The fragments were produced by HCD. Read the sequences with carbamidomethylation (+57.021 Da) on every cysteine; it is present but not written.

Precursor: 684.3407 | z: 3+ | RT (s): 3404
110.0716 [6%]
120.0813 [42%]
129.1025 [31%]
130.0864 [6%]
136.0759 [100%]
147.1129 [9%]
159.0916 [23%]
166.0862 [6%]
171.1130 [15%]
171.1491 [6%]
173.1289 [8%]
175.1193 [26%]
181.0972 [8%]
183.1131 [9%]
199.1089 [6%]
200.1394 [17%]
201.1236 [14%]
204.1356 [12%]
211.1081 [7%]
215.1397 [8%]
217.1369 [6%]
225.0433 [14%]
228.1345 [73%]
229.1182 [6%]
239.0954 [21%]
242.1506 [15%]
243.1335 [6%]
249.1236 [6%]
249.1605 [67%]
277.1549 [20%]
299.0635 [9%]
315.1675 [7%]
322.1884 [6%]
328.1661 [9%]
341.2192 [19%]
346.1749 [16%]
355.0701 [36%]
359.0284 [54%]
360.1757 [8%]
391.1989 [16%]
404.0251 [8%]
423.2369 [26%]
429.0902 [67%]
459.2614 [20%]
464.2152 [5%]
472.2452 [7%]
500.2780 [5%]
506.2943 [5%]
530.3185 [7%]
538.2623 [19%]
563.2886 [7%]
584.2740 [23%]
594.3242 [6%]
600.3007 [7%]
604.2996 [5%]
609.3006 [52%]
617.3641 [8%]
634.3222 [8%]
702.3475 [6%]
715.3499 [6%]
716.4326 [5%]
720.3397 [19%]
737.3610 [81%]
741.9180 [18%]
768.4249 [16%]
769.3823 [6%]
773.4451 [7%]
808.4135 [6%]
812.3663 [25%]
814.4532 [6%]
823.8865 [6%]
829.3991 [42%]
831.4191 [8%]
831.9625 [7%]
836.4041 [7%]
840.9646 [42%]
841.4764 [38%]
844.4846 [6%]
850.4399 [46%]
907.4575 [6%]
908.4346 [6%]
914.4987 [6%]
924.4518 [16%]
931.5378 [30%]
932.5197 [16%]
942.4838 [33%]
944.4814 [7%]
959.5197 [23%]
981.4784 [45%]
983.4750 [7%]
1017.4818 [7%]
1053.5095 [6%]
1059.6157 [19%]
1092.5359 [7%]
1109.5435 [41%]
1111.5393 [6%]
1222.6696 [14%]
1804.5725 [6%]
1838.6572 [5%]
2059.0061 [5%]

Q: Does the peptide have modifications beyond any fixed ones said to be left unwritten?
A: No, none.

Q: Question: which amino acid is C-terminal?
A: R, that is, arginine.

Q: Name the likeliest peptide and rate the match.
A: LNLMENNIQMIQADTFR [firm]

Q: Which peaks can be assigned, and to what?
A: 120.0813 F immonium | 175.1193 y1 | 200.1394 a2 | 211.1081 b2-NH3 | 228.1345 b2 | 322.1884 y2 | 341.2192 b3 | 360.1757 y6-H2O^2+ | 423.2369 y3 | 538.2623 y4 | 584.2740 b5-NH3 | 609.3006 y5 | 715.3499 b6 | 720.3397 y6-NH3 | 737.3610 y6 | 812.3663 b7-NH3 | 829.3991 b7 | 850.4399 y7 | 924.4518 b8-H2O | 942.4838 b8 | 981.4784 y8 | 1053.5095 b9-NH3 | 1109.5435 y9

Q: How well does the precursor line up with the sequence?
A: We calculate m/z 684.3398, so the error is +1.3 ppm.

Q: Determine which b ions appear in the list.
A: b2, b3, b6, b7 and b8.

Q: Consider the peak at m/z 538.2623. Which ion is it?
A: The signal at m/z 538.2623 corresponds to y4, namely the last 4 residues (DTFR), charge 1+.